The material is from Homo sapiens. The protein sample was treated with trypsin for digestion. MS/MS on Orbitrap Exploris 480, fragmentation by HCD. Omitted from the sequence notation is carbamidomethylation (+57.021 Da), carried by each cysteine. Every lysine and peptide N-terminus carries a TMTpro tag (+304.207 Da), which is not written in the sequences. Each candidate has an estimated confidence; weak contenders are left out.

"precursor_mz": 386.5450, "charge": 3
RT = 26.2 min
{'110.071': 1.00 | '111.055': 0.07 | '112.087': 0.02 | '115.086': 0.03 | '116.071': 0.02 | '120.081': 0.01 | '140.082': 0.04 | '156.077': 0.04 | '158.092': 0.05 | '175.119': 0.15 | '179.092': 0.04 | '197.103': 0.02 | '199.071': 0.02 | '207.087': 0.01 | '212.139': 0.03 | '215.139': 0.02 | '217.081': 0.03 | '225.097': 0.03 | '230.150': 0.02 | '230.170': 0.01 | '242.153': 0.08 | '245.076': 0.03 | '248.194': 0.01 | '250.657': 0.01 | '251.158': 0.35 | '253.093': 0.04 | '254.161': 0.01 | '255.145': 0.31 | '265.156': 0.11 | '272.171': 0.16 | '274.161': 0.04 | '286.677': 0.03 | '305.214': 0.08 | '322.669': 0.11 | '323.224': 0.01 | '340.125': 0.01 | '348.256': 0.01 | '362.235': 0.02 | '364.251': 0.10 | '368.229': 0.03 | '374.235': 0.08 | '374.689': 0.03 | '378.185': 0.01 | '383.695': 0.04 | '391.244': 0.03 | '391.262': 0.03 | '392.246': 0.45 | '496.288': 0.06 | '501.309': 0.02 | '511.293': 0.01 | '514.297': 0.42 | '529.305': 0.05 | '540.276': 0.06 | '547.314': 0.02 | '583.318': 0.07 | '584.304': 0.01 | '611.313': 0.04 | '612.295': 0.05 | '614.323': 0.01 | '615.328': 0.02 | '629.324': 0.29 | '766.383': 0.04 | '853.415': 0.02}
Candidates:
  SHDELPR (99%)
PTMs: only the fixed ones; Calculated monoisotopic mass: 1156.6161 Da; Error: -2.5 ppm; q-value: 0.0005; Taxon: Homo sapiens; Measured neutral mass: 1156.613 Da
Matched peaks: imm(H) at 110.071, imm(R-NH3) at 112.087, y1-NH3 at 158.092, y1 at 175.119, int DE-CO at 217.081, int HD-CO at 225.097, int DE at 245.076, int HD at 253.093, y2-H2O at 254.161, y2-NH3 at 255.145, b2++ at 265.156, y2 at 272.171, tag ion at 305.214, b3++ at 322.669, a1 at 364.251, y3-NH3 at 368.229, y6-H2O++ at 374.689, b4-H2O++ at 378.185, y6++ at 383.695, b1 at 392.246, y4-H2O at 496.288, a2 at 501.309, b2-H2O at 511.293, y4 at 514.297, b2 at 529.305, y5-H2O at 611.313, y5-NH3 at 612.295, y5 at 629.324, y6 at 766.383